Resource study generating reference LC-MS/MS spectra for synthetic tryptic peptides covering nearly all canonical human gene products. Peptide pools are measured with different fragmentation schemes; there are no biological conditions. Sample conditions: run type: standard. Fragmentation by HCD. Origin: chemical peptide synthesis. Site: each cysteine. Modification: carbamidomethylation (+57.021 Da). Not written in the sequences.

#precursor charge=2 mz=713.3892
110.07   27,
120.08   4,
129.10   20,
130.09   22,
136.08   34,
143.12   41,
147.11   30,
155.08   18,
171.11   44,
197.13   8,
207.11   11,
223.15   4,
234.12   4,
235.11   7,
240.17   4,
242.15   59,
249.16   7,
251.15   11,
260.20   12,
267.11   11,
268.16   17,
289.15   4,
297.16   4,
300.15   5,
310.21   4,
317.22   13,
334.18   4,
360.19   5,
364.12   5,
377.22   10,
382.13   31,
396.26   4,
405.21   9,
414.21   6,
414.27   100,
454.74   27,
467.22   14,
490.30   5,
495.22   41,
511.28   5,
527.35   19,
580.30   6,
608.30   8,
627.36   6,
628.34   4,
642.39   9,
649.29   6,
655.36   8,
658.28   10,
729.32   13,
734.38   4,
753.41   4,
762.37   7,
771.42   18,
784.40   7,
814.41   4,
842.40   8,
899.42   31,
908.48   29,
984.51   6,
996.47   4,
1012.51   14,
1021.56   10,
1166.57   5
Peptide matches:
  GLAYLHEDIPGLK, confident
PTMs: none | Calculated mass: 1424.7664 Da | Mass error: -1.8 ppm | Matched intensity: 84% | Precursor neutral mass: 1424.764 Da | Order taken from the database: G1-L2
Annotated peaks:
m/z 110.07: immonium H
m/z 129.10: y1-H2O
m/z 130.09: y1-NH3
m/z 136.08: immonium Y
m/z 143.12: a2
m/z 147.11: y1
m/z 155.08: internal PG
m/z 171.11: b2
m/z 207.11: internal AY-CO
m/z 223.15: internal LH-CO
m/z 235.11: internal AY
m/z 242.15: b3
m/z 251.15: internal LH
m/z 260.20: y2
m/z 267.11: internal HE
m/z 268.16: internal IPG
m/z 317.22: y3
m/z 364.12: internal HED-H2O
m/z 377.22: a4
m/z 382.13: internal HED
m/z 396.26: y4-H2O
m/z 405.21: b4
m/z 414.21: internal YLH
m/z 414.27: y4
m/z 454.74: y8²⁺
m/z 495.22: internal LHED
m/z 511.28: y9²⁺
m/z 527.35: y5
m/z 627.36: a6
m/z 628.34: y11²⁺
m/z 642.39: y6
m/z 655.36: b6
m/z 753.41: y7-H2O
m/z 771.42: y7
m/z 784.40: b7
m/z 899.42: b8
m/z 908.48: y8
m/z 984.51: a9
m/z 1012.51: b9
m/z 1021.56: y9